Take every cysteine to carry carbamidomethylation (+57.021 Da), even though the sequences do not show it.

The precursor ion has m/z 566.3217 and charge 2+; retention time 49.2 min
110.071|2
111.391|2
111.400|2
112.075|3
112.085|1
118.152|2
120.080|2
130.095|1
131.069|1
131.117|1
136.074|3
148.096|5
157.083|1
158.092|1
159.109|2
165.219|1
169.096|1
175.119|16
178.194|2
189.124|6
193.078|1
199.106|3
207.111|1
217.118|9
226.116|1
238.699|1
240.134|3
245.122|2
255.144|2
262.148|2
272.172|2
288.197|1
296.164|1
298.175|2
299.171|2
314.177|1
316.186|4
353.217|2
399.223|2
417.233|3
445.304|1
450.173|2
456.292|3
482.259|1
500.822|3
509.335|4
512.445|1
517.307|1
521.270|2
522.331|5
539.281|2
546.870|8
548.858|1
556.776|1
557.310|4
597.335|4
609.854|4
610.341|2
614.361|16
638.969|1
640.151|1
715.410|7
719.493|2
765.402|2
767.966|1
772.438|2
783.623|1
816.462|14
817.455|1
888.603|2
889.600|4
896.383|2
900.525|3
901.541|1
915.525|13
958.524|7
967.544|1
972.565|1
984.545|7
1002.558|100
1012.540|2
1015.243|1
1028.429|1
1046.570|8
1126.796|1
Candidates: {"(me2)-TSVTTPAALSR": "90%"}
Chemical formula: C48H86N14O17; Precursor error: -0.6 ppm; Explained intensity: 61%; Cleavages seen: 8 of 10; Species: Mus musculus; Neutral mass: 1130.629 Da; Order not shown by the fragments: A7-L9
Fragment assignments:
1002.56: y10
614.36: y6
175.12: y1
816.46: y8
915.53: y9
217.12: b2
984.55: y10-H2O
715.41: y7
189.12: a2
316.19: b3
199.11: b2-H2O
240.13: PAA internal
417.23: b4
298.18: b3-H2O
399.22: b4-H2O
299.17: y6-NH3++
245.12: y2-NH3
262.15: y2
353.22: PAAL internal
169.10: PA internal
112.09: imm. R-NH3
158.09: y1-NH3
517.31: y5

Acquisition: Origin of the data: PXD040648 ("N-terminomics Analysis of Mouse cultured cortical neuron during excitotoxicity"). Source species: Mus musculus. Recorded for this sample: strain: C57BL/6; material: primary cortical neurons (embryonic, 7 days in vitro); medium: neurobasal medium with B27; extract: N-terminal peptide enrichment (TAILS); fraction: fraction 1. The digest was prepared with trypsin. The instrument in this experiment was LTQ Orbitrap; ions were fragmented by HCD.